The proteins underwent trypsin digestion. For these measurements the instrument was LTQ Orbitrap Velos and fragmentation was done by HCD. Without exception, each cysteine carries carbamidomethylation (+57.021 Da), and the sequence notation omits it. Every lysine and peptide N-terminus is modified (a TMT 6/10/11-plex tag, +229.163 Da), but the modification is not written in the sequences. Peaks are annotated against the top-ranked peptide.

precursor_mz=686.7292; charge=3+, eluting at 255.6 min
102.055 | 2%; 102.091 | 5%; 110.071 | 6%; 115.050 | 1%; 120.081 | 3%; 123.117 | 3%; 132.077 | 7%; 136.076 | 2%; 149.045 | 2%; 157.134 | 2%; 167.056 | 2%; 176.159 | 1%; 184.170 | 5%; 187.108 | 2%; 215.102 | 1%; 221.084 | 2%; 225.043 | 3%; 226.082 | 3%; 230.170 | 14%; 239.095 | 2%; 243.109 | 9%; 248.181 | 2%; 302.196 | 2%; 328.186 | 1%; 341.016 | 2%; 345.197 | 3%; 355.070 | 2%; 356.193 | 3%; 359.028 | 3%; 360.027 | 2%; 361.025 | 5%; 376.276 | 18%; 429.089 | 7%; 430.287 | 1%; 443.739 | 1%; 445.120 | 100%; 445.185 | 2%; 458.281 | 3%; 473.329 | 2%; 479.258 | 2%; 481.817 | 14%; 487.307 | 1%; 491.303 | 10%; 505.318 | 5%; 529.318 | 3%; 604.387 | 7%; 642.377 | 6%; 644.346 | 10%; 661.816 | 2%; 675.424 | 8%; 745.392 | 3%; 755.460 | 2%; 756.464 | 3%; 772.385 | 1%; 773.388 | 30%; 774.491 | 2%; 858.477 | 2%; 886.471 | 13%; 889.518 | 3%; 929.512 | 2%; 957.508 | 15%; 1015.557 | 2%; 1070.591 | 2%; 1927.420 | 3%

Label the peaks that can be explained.
  102.055 imm E
  230.170 cleaved tag
  328.186 internal LVD
  345.197 b1
  376.276 y1
  430.287 a2
  458.281 b2
  491.303 y2
  529.318 b3
  604.387 y3
  644.346 b4
  675.424 y4
  745.392 a5
  773.388 b5
  774.491 y5
  858.477 a6
  886.471 b6
  889.518 y6
  929.512 a7
  957.508 b7
  1070.591 b8

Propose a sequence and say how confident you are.
DLADELALVDVALDK
Est. probability: 0.99

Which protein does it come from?
L-lactate dehydrogenase C chain (LDHC, P07864), residues 43 to 57.

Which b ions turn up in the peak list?
b1, b2, b3, b4, b5, b6, b7 and b8.

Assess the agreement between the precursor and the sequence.
That is an error of -0.2 ppm, since the calculated m/z is 686.7293.